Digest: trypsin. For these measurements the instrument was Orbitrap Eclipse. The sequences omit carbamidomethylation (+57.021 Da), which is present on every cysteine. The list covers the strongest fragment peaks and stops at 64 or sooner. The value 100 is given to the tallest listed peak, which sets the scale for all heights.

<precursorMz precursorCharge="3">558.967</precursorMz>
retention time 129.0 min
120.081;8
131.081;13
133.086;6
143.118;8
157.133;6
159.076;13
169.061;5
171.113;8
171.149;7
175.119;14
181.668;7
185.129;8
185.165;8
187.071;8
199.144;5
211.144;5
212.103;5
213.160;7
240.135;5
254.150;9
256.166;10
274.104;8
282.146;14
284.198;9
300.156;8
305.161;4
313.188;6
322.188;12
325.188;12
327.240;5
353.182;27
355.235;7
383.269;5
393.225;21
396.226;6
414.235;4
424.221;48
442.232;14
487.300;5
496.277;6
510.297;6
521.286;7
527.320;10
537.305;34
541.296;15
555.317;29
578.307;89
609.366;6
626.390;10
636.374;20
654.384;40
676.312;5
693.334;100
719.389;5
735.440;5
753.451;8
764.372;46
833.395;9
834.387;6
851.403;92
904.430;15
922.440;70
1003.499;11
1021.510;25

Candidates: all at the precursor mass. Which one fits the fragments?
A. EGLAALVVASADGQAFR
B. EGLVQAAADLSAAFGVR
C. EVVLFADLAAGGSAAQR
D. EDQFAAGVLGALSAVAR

Selected: A, EGLAALVVASADGQAFR.

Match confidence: confident, 99%
Assigned peaks:
175.119  y1+
322.188  y2+
393.225  y3+
521.286  y4+
578.307  y5+
693.334  y6+
764.372  y7+
851.403  y8+
922.440  y9+
1021.510  y10+
187.071  b2+
300.156  b3+
442.232  b5+
555.317  b6+
654.384  b7+
753.451  b8+
305.161  y2-NH3+
676.312  y6-NH3+
833.395  y8-H2O+
904.430  y9-H2O+
1003.499  y10-H2O+
169.061  b2-H2O+
282.146  b3-H2O+
353.182  b4-H2O+
424.221  b5-H2O+
537.305  b6-H2O+
636.374  b7-H2O+
735.440  b8-H2O+
159.076  a2+
414.235  a5+
527.320  a6+
626.390  a7+
143.118  int(GL-CO)
157.133  int(LA-CO)
171.113  int(GL)
171.149  int(VV-CO)
185.129  int(LA)
185.165  int(LV-CO)
199.144  int(VV)
213.160  int(LV)
256.166  int(LAA)
274.104  int(SAD)
284.198  int(ALV)
313.188  int(GLAA)
355.235  int(AALV)
383.269  int(ALVV)
120.081  F immonium